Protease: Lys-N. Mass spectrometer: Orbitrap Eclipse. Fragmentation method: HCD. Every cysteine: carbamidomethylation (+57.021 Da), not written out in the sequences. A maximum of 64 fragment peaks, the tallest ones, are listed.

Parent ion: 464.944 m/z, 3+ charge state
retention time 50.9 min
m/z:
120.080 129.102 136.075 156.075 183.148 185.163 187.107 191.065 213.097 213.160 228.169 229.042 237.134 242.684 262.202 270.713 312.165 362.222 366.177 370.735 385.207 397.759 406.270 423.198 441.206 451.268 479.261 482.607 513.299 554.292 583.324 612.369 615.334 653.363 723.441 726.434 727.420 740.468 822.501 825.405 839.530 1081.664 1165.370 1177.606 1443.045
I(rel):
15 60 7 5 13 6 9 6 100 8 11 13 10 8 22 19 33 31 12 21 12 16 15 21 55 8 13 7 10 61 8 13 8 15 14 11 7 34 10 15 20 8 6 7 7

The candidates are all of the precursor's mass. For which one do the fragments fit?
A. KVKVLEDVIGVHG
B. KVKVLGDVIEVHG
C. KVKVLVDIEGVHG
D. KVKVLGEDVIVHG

B

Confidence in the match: 0.99
Assignments:
  185.16 int. VL-CO
  213.10 y2
  213.16 int. VL
  228.17 b2
  237.13 int. VH
  312.17 y3
  362.22 b7-NH3^2+
  366.18 int. EVH
  370.74 b7^2+
  385.21 int. VLGD
  423.20 y4-H2O
  441.21 y4
  479.26 int. IEVH
  554.29 y5
  583.32 y11^2+
  653.36 y6
  723.44 b7-NH3
  740.47 b7
  822.50 b8-NH3
  825.41 y8
  839.53 b8
  1081.66 b10